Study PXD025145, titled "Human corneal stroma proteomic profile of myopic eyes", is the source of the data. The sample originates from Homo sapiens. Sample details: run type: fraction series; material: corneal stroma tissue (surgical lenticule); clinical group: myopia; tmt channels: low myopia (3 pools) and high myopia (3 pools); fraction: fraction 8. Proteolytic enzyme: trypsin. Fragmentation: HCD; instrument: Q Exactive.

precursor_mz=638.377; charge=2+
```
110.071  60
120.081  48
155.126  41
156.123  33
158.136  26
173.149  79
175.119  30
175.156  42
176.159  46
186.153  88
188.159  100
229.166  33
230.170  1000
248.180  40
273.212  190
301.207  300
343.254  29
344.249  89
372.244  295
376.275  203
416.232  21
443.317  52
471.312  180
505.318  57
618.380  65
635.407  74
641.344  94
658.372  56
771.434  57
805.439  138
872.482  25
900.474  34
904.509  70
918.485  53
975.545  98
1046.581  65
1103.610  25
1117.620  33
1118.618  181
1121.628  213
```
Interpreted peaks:
  376.275 y1 +K[TMT6plex]
  505.318 y2 +E
  658.372 y3 +H[Oxidation]
  805.439 y4 +F
  904.509 y5 +V
  975.545 y6 +A
  301.207 b1 +[TMT6plex]-A
  372.244 b2 +A
  471.312 b3 +V
  618.380 b4 +F
  771.434 b5 +H[Oxidation]
  900.474 b6 +E
  641.344 y3-NH3
  273.212 a1
  344.249 a2
  443.317 a3
  872.482 a6
  110.071 immonium H
  120.081 immonium F
  230.170 tag ion
Top candidate: [TMT6plex]-AAVFH[Oxidation]EK[TMT6plex] (90%)
Formula: C53[13C]8H96N12[15N]2O15
Calculated mass: 1274.7389 Da
Matched intensity: 71%
Bonds covered: 6 of 6
From protein: Collagen alpha-2(VI) chain (COL6A2, P12110)
Protein positions: 994-1000
Observed mass: 1274.739 Da
Order not fixed by the main ion series: none